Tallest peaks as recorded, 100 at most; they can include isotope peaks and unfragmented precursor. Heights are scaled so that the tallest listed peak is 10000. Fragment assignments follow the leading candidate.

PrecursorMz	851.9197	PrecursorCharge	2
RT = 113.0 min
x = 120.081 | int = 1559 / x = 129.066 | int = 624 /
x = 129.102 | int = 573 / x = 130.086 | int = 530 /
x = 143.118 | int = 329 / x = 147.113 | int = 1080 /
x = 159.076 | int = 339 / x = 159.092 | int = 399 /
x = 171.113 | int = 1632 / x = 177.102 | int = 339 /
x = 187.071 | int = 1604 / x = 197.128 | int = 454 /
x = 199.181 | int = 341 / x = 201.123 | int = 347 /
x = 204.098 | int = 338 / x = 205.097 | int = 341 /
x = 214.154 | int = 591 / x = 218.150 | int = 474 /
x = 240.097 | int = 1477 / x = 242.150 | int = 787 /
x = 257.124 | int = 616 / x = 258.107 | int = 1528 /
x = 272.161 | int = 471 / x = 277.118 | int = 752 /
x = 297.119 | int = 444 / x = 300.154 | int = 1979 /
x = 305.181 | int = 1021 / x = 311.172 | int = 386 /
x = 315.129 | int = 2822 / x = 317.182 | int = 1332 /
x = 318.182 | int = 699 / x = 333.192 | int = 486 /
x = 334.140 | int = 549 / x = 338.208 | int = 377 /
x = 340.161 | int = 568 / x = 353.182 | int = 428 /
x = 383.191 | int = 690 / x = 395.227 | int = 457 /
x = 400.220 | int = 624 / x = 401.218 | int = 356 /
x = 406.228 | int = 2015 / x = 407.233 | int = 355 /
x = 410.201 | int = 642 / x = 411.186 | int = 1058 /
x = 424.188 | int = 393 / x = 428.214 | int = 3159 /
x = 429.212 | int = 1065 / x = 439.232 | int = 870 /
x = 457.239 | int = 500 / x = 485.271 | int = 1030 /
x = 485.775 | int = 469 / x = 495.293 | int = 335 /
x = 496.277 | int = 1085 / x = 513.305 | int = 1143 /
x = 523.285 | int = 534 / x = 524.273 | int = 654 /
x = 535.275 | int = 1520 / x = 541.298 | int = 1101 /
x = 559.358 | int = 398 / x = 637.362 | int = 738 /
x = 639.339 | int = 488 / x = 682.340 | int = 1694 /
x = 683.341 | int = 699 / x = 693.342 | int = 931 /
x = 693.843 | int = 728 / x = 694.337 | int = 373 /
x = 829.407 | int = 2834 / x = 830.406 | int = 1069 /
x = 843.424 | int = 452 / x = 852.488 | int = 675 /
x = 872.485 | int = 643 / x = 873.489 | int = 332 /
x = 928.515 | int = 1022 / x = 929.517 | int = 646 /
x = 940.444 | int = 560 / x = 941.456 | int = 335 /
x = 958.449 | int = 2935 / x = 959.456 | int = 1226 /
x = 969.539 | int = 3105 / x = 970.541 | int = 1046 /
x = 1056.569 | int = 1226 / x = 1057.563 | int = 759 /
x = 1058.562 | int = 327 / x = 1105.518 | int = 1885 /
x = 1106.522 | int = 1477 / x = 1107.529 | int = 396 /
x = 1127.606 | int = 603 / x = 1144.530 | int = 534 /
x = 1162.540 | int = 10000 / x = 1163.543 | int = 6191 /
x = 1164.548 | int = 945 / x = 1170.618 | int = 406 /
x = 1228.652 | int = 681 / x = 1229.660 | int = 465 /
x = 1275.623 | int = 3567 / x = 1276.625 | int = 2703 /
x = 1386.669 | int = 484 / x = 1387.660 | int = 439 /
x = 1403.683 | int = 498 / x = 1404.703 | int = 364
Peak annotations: 147.113 y1 +K, 218.150 y2 +A, 305.181 y3 +S, 406.228 y4 +T, 535.275 y5 +E, 682.340 y6 +F, 829.407 y7 +F, 958.449 y8 +E, 1105.518 y9 +F, 1162.540 y10 +G, 1275.623 y11 +L, 1403.683 y12 +Q, 171.113 b2 +LG, 300.154 b3 +E, 428.214 b4 +Q, 541.298 b5 +L, 129.102 y1-H2O, 130.086 y1-NH3, 201.123 y2-NH3, 940.444 y8-H2O, 1144.530 y10-H2O, 693.342 y12-H2O 2+, 410.201 b4-H2O, 411.186 b4-NH3, 523.285 b5-H2O, 524.273 b5-NH3, 143.118 a2, 272.161 a3, 400.220 a4, 513.305 a5, 159.076 internal SA, 177.102 internal GF-CO, 187.071 internal GE, 205.097 internal GF, 214.154 internal QL-CO, 240.097 internal EQ-H2O, 242.150 internal QL, 258.107 internal EQ, 277.118 internal FE, 297.119 internal GEQ-H2O, 315.129 internal GEQ, 318.182 internal LGF, 334.140 internal GFE, 424.188 internal FEF, 120.081 immonium F, 407.233 y4 isotope, 683.341 y6 isotope, 693.843 y12-H2O 2+ isotope, 830.406 y7 isotope, 941.456 y8-H2O isotope, 959.456 y8 isotope, 1106.522 y9 isotope, 1107.529 y9 2nd isotope, 1163.543 y10 isotope, 1164.548 y10 2nd isotope, 1276.625 y11 isotope
Putative peptide: LGEQLGFEFFETSAK (0.99)
Modified residues: none
Molecular formula: C79H115N17O25
Share of listed intensity explained: 73%
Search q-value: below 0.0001
Source protein: Ras-related protein Rab-3C (Rab3c, P62823)
Residues: 161-175
Species: Mus musculus
Precursor neutral mass: 1701.825 Da
Apparently also in the isolation window: AGQTVTVWAANAGVTASPPTDLIWK, 3+, precursor 852.12. Ions: 129.066 b2, 257.124 b3, 333.192 y2, 457.239 b5, 559.358 y4, 872.485 y7, 969.539 y8, 1056.569 y9, 1127.606 y10, 1228.652 y11

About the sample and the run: This sample is of Mus musculus origin. The sample: material: retina; genotype: wild type; health: healthy; time: postnatal day 38; setting: dark rearing to postnatal day 28, then cyclic light rearing for 9 days; sex: female. Digestion protease: trypsin. Setup: Q Exactive, HCD.